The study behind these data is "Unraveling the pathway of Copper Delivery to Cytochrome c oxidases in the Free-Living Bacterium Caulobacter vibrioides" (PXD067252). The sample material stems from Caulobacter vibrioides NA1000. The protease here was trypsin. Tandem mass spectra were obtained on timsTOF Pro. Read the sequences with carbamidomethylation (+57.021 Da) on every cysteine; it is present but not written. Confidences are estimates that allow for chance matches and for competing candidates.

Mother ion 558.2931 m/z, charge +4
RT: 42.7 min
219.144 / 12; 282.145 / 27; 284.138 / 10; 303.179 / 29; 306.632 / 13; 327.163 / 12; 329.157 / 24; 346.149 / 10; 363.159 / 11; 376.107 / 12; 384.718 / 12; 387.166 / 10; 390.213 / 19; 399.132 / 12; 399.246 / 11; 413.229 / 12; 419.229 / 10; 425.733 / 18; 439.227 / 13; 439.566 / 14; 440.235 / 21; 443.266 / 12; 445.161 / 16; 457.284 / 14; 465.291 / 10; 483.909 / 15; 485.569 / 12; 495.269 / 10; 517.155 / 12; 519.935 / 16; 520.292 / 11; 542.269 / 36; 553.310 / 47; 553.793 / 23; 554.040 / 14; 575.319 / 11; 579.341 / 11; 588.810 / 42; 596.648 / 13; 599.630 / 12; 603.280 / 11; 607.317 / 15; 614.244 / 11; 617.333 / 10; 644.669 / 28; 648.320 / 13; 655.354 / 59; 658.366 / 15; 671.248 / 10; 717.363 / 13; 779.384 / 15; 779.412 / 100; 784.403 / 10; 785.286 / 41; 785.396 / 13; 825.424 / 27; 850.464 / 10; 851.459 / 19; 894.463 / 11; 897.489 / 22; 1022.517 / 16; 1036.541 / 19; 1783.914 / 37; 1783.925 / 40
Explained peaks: 303.179 [y3] | 440.235 [y4] | 553.310 [y5] | 779.412 [y7] | 390.213 [y7^2] | 850.464 [y8] | 425.733 [y8^2] | 1036.541 [y9] | 439.227 [y12^3] | 519.935 [y14^3] | 644.669 [y17^3] | 282.145 [b3-17] | 542.269 [b5-18] | 655.354 [b6-18] | 897.489 [b8-18] | 588.810 [b11-18^2] | 717.363 [b13-18^2] | 553.793 [prec-18^4] | 554.040 [prec-17^4] | 439.566 [y12^3 isotope]
Suggested sequence: QAVFNILEHAAWAPELHGAR (fairly high)
Error: -0.5 ppm
Taxon: Caulobacter vibrioides
Observed mass: 2229.143 Da